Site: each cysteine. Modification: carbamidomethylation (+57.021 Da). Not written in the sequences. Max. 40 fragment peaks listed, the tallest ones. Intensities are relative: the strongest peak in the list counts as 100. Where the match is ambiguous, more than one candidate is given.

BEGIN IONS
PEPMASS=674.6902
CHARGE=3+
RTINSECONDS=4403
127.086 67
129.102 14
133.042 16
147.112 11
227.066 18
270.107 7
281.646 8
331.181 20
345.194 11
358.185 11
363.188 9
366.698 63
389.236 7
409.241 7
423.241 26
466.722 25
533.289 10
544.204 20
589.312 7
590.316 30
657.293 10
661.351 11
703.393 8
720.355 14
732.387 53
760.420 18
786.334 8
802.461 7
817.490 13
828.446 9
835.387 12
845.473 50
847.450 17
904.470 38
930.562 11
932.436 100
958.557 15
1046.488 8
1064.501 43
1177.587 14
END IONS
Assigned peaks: 147.11: y1, 363.19: y3, 533.29: y5, 590.32: y6, 703.39: y7, 760.42: y8, 847.45: y9, 904.47: y10, 1064.50: y11, 1177.59: y12, 281.65: b4^2+, 661.35: b5, 331.18: b5^2+, 732.39: b6, 366.70: b6^2+, 845.47: b7, 423.24: b7^2+, 958.56: b8, 129.10: y1-H2O, 1046.49: y11-H2O, 358.19: b6-NH3^2+, 828.45: b7-NH3, 930.56: a8, 133.04: imm C(cam)
Assignment: [+43.0058]-HRPQVAIICGSGLGGLTDK - 0.60
Neutral mass: 2021.049 Da

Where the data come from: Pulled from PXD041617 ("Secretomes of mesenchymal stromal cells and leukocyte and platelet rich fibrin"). Sample source (organism): Homo sapiens. Recorded for this sample: material: L-PRF conditioned medium; extract: conditioned medium, 3 kDa ultrafiltration. Digestion protease: trypsin. Which instrument and fragmentation? LTQ Orbitrap Elite and HCD.